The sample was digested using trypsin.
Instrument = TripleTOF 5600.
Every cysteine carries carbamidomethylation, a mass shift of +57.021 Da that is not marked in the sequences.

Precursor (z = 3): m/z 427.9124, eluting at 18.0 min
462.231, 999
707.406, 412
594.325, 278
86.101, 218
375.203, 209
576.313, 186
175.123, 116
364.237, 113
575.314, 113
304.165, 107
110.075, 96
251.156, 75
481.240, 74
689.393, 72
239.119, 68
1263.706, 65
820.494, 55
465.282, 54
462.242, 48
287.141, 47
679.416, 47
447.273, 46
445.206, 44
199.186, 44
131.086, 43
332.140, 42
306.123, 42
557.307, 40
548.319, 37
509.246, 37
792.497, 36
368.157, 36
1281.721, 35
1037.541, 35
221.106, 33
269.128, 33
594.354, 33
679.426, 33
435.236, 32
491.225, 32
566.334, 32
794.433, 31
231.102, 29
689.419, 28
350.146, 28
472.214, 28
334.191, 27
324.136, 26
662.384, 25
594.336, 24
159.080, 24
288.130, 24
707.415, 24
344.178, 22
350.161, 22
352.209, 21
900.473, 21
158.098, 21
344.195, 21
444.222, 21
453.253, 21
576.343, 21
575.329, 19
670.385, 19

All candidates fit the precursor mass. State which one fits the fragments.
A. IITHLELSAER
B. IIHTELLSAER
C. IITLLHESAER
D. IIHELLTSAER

B, i.e. IIHTELLSAER.

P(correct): 99%
Peak annotations: 304.165 = y2+, 350.146 = internal-HTE-H2O, 364.237 = b3+, 368.157 = internal-HTE, 375.203 = y3+, 444.222 = y4-H2O+, 445.206 = y4-NH3+, 447.273 = b4-H2O+, 462.231 = y4+, 465.282 = b4+, 481.240 = internal-IHTE, 557.307 = y5-H2O+, 566.334 = a5+, 575.314 = y5+, 576.313 = b5-H2O+, 594.325 = b5+, 670.385 = y6-H2O+, 679.416 = a6+, 689.393 = b6-H2O+, 707.406 = b6+, 792.497 = a7+, 820.494 = b7+, 900.473 = y8-H2O+, 1037.541 = y9-H2O+, 1281.721 = precursor+